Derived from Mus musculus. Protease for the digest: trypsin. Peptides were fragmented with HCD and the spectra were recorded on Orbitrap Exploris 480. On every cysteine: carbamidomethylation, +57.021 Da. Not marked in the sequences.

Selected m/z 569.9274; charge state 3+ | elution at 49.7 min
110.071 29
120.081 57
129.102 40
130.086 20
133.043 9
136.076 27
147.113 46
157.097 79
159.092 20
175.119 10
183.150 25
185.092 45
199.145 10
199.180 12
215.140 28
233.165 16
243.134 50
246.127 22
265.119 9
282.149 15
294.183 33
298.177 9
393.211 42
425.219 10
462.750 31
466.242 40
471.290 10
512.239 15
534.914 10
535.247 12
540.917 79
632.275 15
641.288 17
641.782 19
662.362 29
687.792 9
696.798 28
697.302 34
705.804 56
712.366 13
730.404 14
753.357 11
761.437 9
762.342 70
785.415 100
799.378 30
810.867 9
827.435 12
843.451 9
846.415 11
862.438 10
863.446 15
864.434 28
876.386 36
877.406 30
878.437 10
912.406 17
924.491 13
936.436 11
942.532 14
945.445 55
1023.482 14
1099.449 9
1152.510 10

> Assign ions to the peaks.
y13+++ (540.917) | a2 (157.097) | y12++ (762.342) | imm F (120.081) | y11++ (705.804) | int. LE (243.134) | y1 (147.113) | b2 (185.092) | y1-H2O (129.102) | y11-NH3++ (697.302) | y2 (294.183) | y6 (799.378) | imm H (110.071) | y11-H2O++ (696.798) | int. LE-CO (215.140) | imm W (159.092) | y1-NH3 (130.086) | y10++ (641.288) | y8++ (512.239) | y10-H2O++ (632.275) | y8 (1023.482) | y7 (936.436) | y3 (425.219) | y9 (1152.510) | b3 (298.177) | y13++ (810.867)

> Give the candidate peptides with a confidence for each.
* SPLEEESHSTWMFK	confident